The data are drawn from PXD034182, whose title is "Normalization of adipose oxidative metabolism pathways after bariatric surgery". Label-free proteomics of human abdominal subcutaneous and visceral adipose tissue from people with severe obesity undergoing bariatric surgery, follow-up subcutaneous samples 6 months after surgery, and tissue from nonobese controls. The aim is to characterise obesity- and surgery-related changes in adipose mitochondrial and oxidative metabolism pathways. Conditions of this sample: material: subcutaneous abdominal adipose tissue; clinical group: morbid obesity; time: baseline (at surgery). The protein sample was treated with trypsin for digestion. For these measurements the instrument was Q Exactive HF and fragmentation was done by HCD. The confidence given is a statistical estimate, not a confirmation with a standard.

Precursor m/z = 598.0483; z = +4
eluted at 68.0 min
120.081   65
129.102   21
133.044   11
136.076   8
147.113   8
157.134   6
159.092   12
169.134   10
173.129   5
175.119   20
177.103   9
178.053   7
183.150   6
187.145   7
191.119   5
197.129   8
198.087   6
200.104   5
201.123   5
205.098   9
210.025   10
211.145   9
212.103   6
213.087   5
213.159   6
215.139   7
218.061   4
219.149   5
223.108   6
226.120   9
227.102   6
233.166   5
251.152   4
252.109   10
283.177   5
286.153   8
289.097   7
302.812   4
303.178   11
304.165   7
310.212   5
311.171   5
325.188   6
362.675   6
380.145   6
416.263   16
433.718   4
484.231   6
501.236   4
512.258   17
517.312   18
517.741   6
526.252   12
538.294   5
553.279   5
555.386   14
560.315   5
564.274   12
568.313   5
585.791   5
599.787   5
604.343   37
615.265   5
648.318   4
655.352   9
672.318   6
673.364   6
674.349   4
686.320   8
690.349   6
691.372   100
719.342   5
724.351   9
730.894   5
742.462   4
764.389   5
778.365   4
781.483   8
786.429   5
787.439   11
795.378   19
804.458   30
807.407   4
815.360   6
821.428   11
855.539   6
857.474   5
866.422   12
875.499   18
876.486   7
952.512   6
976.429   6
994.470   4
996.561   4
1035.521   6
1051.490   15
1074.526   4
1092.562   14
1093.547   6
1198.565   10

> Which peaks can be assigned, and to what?
175.12 is y1+; 303.18 is y2+; 416.26 is y3+; 517.31 is y4+; 604.34 is y5+; 691.37 is y6+; 804.46 is y7+; 875.50 is y8+; 1035.52 is y9+; 1092.56 is y10+; 512.26 is b4+; 724.35 is b6+; 362.68 is b6++; 795.38 is b7+; 866.42 is b8+; 433.72 is b8++; 994.47 is b9+; 1051.49 is b10+; 526.25 is b10++; 1198.57 is b11+; 599.79 is b11++; 286.15 is y2-NH3+; 673.36 is y6-H2O+; 674.35 is y6-NH3+; 787.44 is y7-NH3+; 857.47 is y8-H2O+; 1074.53 is y10-H2O+; 778.37 is b7-NH3+; 517.74 is b10-NH3++; 233.17 is a2+; 173.13 is int. LS-CO; 177.10 is int. GF-CO; 187.15 is int. TI-CO; 197.13 is int. TI-H2O; 200.10 is int. AQ; 201.12 is int. LS; 205.10 is int. GF; 212.10 is int. NP; 213.09 is int. PD; 215.14 is int. TI; 218.06 is int. GC[+57.0215]; 251.15 is int. LH; 252.11 is int. HN; 289.10 is int. GC[+57.0215]A; 304.17 is int. GFV; 120.08 is imm. F; 133.04 is imm. C(cam)

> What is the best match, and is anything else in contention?
1) FLHNPDAAQGFVGC[+57.0215]ALSSTIQR - 99%

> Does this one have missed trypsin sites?
Missed cleavages: none.

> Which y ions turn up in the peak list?
y1, y2, y3, y4, y5, y6, y7, y8, y9 and y10.